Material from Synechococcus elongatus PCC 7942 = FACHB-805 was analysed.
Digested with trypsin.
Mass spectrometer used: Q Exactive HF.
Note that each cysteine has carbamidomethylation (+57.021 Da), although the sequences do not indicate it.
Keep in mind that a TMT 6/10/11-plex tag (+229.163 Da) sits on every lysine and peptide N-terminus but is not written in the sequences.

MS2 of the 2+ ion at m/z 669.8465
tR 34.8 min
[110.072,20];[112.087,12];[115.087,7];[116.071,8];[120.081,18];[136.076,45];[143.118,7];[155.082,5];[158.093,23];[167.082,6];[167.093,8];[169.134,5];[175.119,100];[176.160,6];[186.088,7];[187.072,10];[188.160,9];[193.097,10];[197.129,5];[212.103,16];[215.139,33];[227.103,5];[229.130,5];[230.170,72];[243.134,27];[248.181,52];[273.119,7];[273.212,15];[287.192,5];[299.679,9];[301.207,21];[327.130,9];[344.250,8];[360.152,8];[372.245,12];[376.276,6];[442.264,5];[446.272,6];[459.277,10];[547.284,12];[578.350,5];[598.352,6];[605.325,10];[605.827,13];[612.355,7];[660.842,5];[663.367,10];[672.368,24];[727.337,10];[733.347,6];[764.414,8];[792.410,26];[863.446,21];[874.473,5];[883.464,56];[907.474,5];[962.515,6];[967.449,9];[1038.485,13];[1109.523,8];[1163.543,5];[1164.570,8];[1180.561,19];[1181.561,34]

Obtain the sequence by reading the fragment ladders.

Precursor m/z 669.8465 at 2+ works out to 1337.678 Da neutral mass.

y ladder as read from the C-terminus, with water plus a proton (19.018) as the base:
y1 175.119: +156.101 = R
y ion 547.284: +372.165 = a mass that would fit W + W
y ion 733.347: +186.063 = possibly W, or A + D, or E + G (order not shown)
y ion 967.449: +234.102 = possibly A + Y, or F + S, or H + P (order not shown)
y ion 1038.485: +71.036 = A
The last y ion falls 300.20 short of MH+, which corresponds to A with the terminal +229.16

Series: b; read from: N-terminus; start: a proton (1.007):
b1 301.207: +300.200 = A with the terminal +229.16
b2 372.245: +71.038 = A
b3 459.277: +87.032 = S
b5 663.367: +204.090 = possibly F + G (order not shown)
b6 792.410: +129.043 = E
b7 863.446: +71.036 = A
b8 962.515: +99.069 = V
b10 1164.570: +202.055 = possibly D + S (order not shown)
Between the last b ion and the whole peptide (MH+ - H2O): 156.11 = R

Joining the ladders at b 459.277 and y 733.347: 147.07 = F
Joining the ladders at b 663.367 and y 733.347: 57.02 = G

Together the steps give AASFGEAV[202.055]R, with each open stretch written as its mass.

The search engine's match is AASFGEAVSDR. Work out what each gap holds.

202.055 Da is SD, whose residues add up to 202.059.
The whole peptide comes to 1337.678 Da, against 1337.678 measured.

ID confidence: 99%
Assigned peaks: 175.12 y1, 547.28 y5, 733.35 y7, 967.45 y9, 1038.49 y10, 301.21 b1, 372.25 b2, 459.28 b3, 663.37 b5, 792.41 b6, 863.45 b7, 962.52 b8, 1164.57 b10, 158.09 y1-NH3, 273.12 y2-NH3, 360.15 y3-NH3, 273.21 a1, 344.25 a2, 764.41 a6, 660.84 precursor-H2O 2+, 112.09 imm R-NH3, 120.08 imm F, 230.17 cleaved tag